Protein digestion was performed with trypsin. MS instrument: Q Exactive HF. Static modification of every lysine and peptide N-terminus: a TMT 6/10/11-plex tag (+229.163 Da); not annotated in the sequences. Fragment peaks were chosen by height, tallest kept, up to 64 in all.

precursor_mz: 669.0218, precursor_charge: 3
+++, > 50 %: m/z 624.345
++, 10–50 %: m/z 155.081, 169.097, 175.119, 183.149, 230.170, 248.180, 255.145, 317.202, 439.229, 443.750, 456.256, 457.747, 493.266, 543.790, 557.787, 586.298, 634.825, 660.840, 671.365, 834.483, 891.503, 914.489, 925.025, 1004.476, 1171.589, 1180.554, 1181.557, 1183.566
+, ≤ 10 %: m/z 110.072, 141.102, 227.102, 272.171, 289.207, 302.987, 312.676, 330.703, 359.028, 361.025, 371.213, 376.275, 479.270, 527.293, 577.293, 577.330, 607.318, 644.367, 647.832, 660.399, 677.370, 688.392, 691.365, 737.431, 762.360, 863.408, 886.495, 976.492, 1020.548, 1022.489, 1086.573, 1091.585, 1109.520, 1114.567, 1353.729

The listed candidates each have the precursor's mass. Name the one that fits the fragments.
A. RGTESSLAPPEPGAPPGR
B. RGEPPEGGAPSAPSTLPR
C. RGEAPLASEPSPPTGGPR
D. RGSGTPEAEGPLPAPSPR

Best fit: D
Series b and y, matched ions: 2 for A, 4 for B, 2 for C and 21 for D.

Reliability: almost certain, 99%
Labelled peaks:
PA-CO internal 141.102
GP internal 155.081
PA internal 169.097
y1 175.119
PE internal 227.102
whole tag 230.170
y2-NH3 255.145
y2 272.171
y6 2+ 312.676
y4-NH3 439.229
y4 456.256
b7 2+ 457.747
b8 2+ 493.266
y5 527.293
b9 2+ 557.787
b10-H2O 2+ 577.293
b10 2+ 586.298
y6-NH3 607.318
y6 624.345
b11 2+ 634.825
a5 660.399
b5-NH3 671.365
b5 688.392
b12 2+ 691.365
y7 737.431
y8 834.483
a7 886.495
y9 891.503
b7 914.489
y10 1020.548
a9 1086.573
y11 1091.585
b9 1114.567
b10 1171.589